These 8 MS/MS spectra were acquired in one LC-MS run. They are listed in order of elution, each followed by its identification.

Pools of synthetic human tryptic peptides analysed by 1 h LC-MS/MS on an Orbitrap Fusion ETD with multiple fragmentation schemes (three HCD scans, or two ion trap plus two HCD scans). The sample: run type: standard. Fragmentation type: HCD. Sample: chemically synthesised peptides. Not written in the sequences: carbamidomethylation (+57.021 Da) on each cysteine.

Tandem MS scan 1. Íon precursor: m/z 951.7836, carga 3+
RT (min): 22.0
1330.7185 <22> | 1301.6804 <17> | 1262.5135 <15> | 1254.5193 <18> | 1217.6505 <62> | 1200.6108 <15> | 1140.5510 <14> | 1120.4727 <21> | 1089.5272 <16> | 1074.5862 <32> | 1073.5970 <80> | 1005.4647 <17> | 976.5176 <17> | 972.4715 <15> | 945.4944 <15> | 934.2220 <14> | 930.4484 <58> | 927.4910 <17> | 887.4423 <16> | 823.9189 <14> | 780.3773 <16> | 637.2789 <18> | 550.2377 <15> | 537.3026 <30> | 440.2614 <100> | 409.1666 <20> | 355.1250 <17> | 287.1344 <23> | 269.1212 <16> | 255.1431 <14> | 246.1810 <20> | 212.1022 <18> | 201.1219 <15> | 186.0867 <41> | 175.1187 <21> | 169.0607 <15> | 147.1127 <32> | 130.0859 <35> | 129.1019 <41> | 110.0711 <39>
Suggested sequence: GQTPNHNQQDGDSGSLGSPSASRESLVK
Certainty: probable
PTMs: none; Elemental formula: C114H185N39O47; Bond coverage: 9 of 27; Precursor neutral mass: 2852.329 Da; Residues the ladder does not order: G1-Q2, P4-Q9, G11-S15, G17-S18, P19-L26
Labelled peaks:
147.1127,y1
246.1810,y2
1073.5970,y10
537.3026,y10(2+)
1217.6505,y12
1330.7185,y13
186.0867,b2
287.1344,b3
1005.4647,b9
1120.4727,b10
129.1019,y1-H2O
130.0859,y1-NH3
1200.6108,y12-NH3
169.0607,b2-NH3
269.1212,b3-H2O
201.1219,int(SL)
212.1022,int(PN)
110.0711,H immonium

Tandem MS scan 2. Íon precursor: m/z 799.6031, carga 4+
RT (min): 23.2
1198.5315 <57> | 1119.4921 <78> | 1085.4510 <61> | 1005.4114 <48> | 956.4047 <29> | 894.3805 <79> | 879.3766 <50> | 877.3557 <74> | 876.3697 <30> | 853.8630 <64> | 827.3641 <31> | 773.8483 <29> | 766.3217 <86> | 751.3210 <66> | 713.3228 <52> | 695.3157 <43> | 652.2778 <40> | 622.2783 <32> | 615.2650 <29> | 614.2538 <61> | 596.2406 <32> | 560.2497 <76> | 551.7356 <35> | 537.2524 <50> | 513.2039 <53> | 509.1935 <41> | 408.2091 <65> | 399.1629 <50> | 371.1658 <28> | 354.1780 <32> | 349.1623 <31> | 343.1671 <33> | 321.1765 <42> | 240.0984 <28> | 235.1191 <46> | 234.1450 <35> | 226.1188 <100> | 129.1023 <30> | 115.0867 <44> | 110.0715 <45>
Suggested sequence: SSSHNTVNEELPHNCIEQPQQNDESSSK
Certainty: secure
PTMs: only the fixed ones; Elemental formula: C127H199N41O54S; Bond coverage: 18 of 27; Precursor neutral mass: 3194.383 Da; Residues the ladder does not order: S1-H4, P12-N14, I16-Q18, P19-Q20, S27-K28
Labelled peaks:
234.1450,y2
321.1765,y3
408.2091,y4
537.2524,y5
652.2778,y6
766.3217,y7
894.3805,y8
1119.4921,y10
560.2497,y10(2+)
399.1629,b4
513.2039,b5
614.2538,b6
713.3228,b7
827.3641,b8
956.4047,b9
1085.4510,b10
1198.5315,b11
773.8483,b14(2+)
853.8630,b15(2+)
129.1023,y1-H2O
876.3697,y8-H2O
877.3557,y8-NH3
1005.4114,y9-NH3
551.7356,y10-NH3(2+)
596.2406,b6-H2O
695.3157,b7-H2O
371.1658,a4
226.1188,int(QP)
235.1191,int(PH)
349.1623,int(PHN)
354.1780,int(QPQ)
509.1935,int(PHNC)
622.2783,int(PHNCI)
751.3210,int(PHNCIE)
110.0715,H immonium

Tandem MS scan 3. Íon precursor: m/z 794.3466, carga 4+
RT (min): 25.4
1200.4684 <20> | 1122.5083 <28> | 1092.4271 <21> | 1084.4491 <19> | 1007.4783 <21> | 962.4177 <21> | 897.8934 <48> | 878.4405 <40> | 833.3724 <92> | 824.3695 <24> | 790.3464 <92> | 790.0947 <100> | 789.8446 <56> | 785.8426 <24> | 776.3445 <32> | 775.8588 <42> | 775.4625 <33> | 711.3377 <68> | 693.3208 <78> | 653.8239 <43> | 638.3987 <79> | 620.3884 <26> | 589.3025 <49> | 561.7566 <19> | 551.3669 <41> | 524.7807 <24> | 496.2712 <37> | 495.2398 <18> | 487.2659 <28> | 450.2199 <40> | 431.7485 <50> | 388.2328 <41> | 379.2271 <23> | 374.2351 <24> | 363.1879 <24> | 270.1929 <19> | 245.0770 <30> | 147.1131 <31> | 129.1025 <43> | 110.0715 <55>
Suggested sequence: RLPALSHSEGEEDEDEEEDEGKGWSSEK
Certainty: secure
PTMs: none; Elemental formula: C130H196N36O57; Bond coverage: 21 of 27; Precursor neutral mass: 3173.357 Da; Residues the ladder does not order: R1-L2, P3-L5, G21-K22, G23-W24, S26-E27
Labelled peaks:
147.1131,y1
363.1879,y3
450.2199,y4
693.3208,y6
878.4405,y8
1007.4783,y9
1122.5083,y10
561.7566,y10(2+)
1092.4271,y19(2+)
1200.4684,y21(2+)
270.1929,b2
551.3669,b5
638.3987,b6
775.4625,b7
388.2328,b7(2+)
431.7485,b8(2+)
496.2712,b9(2+)
524.7807,b10(2+)
589.3025,b11(2+)
653.8239,b12(2+)
711.3377,b13(2+)
775.8588,b14(2+)
833.3724,b15(2+)
897.8934,b16(2+)
962.4177,b17(2+)
1084.4491,b19(2+)
129.1025,y1-H2O
495.2398,y9-H2O(2+)
620.3884,b6-H2O
379.2271,b7-H2O(2+)
487.2659,b9-H2O(2+)
824.3695,b15-H2O(2+)
789.8446,precursor-H2O(4+)
790.0947,precursor-NH3(4+)
245.0770,int(ED)
110.0715,H immonium
790.3464,precursor-NH3(4+)+i

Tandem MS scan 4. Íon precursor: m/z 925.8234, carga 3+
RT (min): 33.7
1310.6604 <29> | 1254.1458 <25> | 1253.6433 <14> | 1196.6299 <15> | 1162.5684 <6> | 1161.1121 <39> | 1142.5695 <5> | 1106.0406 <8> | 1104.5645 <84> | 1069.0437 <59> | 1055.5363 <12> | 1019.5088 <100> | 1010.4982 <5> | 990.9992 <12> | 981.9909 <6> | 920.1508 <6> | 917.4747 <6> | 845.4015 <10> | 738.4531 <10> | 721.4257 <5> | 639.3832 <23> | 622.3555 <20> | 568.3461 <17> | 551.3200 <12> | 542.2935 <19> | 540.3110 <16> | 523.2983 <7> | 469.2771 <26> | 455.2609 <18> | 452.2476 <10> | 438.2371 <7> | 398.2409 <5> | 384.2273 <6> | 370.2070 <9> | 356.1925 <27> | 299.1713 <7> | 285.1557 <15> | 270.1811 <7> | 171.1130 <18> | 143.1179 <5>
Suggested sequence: VAVNALAVGEPGTASKPASPIGGPTQEEK
Certainty: probable
PTMs: none; Elemental formula: C120H199N33O42; Bond coverage: 12 of 28; Precursor neutral mass: 2774.448 Da; Residues the ladder does not order: V1-A2, E10-K16, P17-A18, P20-I21, G22-K29
Labelled peaks:
845.4015,y8
1055.5363,y10
1142.5695,y11
1310.6604,y13
990.9992,y20(2+)
1019.5088,y21(2+)
1069.0437,y22(2+)
1104.5645,y23(2+)
1161.1121,y24(2+)
1196.6299,y25(2+)
1253.6433,y26(2+)
171.1130,b2
270.1811,b3
384.2273,b4
455.2609,b5
568.3461,b6
639.3832,b7
738.4531,b8
917.4747,y19-H2O(2+)
981.9909,y20-H2O(2+)
1010.4982,y21-H2O(2+)
438.2371,b5-NH3
551.3200,b6-NH3
622.3555,b7-NH3
721.4257,b8-NH3
143.1179,a2
920.1508,precursor-NH3(3+)
285.1557,int(AVN)
299.1713,int(NAL)
356.1925,int(AVNA)
370.2070,int(NALA)
398.2409,int(VNAL)
542.2935,int(PGTASK)
1254.1458,y26(2+)+i

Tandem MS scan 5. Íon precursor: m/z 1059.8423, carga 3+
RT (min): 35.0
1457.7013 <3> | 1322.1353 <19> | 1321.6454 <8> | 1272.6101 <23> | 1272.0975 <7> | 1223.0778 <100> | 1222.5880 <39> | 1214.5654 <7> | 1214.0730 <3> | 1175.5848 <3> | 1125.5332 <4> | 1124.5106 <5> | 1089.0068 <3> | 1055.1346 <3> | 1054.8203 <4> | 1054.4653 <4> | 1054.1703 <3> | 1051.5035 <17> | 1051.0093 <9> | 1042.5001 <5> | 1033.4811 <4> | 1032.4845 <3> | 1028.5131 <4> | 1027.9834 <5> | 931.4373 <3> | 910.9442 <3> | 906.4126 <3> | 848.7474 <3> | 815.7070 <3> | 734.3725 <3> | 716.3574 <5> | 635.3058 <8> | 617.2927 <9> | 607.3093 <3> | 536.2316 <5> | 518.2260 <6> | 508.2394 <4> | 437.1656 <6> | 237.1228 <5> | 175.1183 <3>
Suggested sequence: TYGDVVVPVANCGVQEYNSNPKEHMTLR
Certainty: probable
PTMs: only the fixed ones; Elemental formula: C136H213N39O45S2; Bond coverage: 7 of 27; Precursor neutral mass: 3176.505 Da; Residues the ladder does not order: T1-D4, P8-V9, N11-L27
Labelled peaks:
175.1183,y1
1089.0068,y18(2+)
1124.5106,y19(2+)
1222.5880,y21(2+)
1272.0975,y22(2+)
1321.6454,y23(2+)
437.1656,b4
536.2316,b5
635.3058,b6
734.3725,b7
1214.0730,y21-NH3(2+)
518.2260,b5-H2O
617.2927,b6-H2O
716.3574,b7-H2O
237.1228,a2
508.2394,a5
607.3093,a6
1054.1703,precursor-NH3(3+)
1214.5654,y21-NH3(2+)+i

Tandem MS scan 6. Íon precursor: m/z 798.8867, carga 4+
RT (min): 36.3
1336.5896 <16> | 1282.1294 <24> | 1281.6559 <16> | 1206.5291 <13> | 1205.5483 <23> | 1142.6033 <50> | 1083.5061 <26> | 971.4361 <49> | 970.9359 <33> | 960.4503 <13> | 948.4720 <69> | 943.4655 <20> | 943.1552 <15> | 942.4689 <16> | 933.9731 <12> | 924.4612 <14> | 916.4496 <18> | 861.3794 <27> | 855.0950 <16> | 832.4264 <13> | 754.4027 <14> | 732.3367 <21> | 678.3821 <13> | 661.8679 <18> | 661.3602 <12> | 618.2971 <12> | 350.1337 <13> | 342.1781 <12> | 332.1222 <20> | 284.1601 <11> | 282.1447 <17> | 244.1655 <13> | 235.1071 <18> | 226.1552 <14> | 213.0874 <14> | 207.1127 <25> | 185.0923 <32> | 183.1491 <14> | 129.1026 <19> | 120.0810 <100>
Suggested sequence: FSDPPSPSVLPKPPSHWMGSTVENSNQNR
Certainty: probable
PTMs: none; Elemental formula: C139H210N40O45S; Bond coverage: 10 of 28; Precursor neutral mass: 3191.518 Da; Residues the ladder does not order: F1-S2, P4-L10, P11-K12, P13-W17, G19-T21, S25-R29
Labelled peaks:
618.2971,y5
732.3367,y6
861.3794,y7
960.4503,y8
1205.5483,y11
1336.5896,y12
970.9359,y17(2+)
1083.5061,y19(2+)
948.4720,y26(3+)
235.1071,b2
350.1337,b3
332.1222,b3-H2O
207.1127,a2
185.0923,int(PS)
213.0874,int(DP)
226.1552,int(PK)
282.1447,int(PPS)
284.1601,int(PSV)
120.0810,F immonium
971.4361,y17(2+)+i

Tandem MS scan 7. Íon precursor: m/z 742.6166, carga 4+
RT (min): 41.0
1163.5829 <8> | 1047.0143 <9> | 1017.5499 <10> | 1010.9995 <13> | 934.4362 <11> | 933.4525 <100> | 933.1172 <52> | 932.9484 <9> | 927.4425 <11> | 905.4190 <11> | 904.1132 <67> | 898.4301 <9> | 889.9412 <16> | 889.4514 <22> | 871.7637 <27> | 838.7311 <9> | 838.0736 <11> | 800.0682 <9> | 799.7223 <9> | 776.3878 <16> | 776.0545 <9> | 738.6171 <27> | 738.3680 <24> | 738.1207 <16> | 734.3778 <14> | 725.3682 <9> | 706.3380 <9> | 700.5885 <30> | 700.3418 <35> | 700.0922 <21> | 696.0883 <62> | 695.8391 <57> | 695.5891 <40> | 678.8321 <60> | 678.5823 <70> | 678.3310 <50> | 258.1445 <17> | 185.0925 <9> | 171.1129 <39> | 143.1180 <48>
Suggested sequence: GLSPTDAPHAGVSPAEYYHQMALLTGQR
Certainty: probable
PTMs: none; Elemental formula: C130H199N37O41S; Bond coverage: 10 of 27; Precursor neutral mass: 2966.437 Da; Residues the ladder does not order: G1-L2, P8-A10, G11-V12, P14-H19, Q20-R28
Labelled peaks:
1017.5499,y9
889.4514,y15(2+)
932.9484,y16(2+)
1010.9995,y18(2+)
1163.5829,y21(2+)
776.0545,y21(3+)
799.7223,y22(3+)
838.0736,y23(3+)
871.7637,y24(3+)
904.1132,y25(3+)
678.3310,y25(4+)
933.1172,y26(3+)
700.0922,y26(4+)
171.1129,b2
258.1445,b3
898.4301,b18-H2O(2+)
143.1180,a2
738.1207,precursor-H2O(4+)
738.3680,precursor-NH3(4+)
678.5823,y25(4+)+i
678.8321,y25(4+)+2i
700.3418,y26(4+)+i
700.5885,y26(4+)+2i
738.6171,precursor-NH3(4+)+i
776.3878,y21(3+)+i
933.4525,y26(3+)+i

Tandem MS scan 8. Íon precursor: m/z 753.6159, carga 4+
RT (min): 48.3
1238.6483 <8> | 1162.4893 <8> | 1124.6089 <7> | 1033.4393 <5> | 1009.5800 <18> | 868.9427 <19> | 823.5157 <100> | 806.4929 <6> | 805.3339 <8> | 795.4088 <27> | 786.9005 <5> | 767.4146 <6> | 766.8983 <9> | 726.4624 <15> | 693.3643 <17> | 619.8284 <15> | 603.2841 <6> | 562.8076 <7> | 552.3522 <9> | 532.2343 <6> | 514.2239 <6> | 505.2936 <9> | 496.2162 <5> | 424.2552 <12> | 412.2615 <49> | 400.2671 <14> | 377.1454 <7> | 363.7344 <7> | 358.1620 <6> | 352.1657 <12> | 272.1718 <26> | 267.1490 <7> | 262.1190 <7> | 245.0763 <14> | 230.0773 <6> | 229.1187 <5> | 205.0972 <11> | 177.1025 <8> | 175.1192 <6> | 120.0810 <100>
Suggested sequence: ASTGSQASDIDEIFGFFNDGEPPTKKPR
Certainty: secure
PTMs: none; Elemental formula: C132H199N35O46; Bond coverage: 16 of 27; Precursor neutral mass: 3010.434 Da; Residues the ladder does not order: A1-Q6, A7-D9, I10-D11, G20-E21, P23-K25
Labelled peaks:
175.1192,y1
272.1718,y2
400.2671,y3
726.4624,y6
363.7344,y6(2+)
823.5157,y7
412.2615,y7(2+)
1009.5800,y9
505.2936,y9(2+)
1124.6089,y10
562.8076,y10(2+)
1238.6483,y11
619.8284,y11(2+)
693.3643,y12(2+)
766.8983,y13(2+)
795.4088,y14(2+)
868.9427,y15(2+)
532.2343,b6
805.3339,b9
1033.4393,b11
1162.4893,b12
806.4929,y7-NH3
786.9005,y14-NH3(2+)
514.2239,b6-H2O
177.1025,int(FG-CO)
205.0972,int(FG)
229.1187,int(DI)
230.0773,int(ND)
245.0763,int(DE)
262.1190,int(FN)
352.1657,int(FGF)
358.1620,int(IDE)
377.1454,int(FND)
424.2552,int(PPTK)
552.3522,int(PPTKK)
120.0810,F immonium